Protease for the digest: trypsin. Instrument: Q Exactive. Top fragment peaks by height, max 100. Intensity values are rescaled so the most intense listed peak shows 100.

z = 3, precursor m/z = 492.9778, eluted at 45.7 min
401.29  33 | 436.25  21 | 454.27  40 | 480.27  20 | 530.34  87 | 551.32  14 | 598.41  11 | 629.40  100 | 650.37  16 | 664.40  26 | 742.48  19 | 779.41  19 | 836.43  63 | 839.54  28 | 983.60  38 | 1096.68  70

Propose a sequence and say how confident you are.
AIPVIGSPLVELLR - 0.99

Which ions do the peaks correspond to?
- y3 +LLR, 401.29
- y4 +E, 530.34
- y5 +V, 629.40
- y6 +L, 742.48
- y7 +P, 839.54
- y9 +GS, 983.60
- y10 +I, 1096.68
- internal PVIGS, 454.27
- internal PVIGSP, 551.32

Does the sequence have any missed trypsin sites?
The peptide contains none.

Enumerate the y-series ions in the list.
y3, y4, y5, y6, y7, y9 and y10.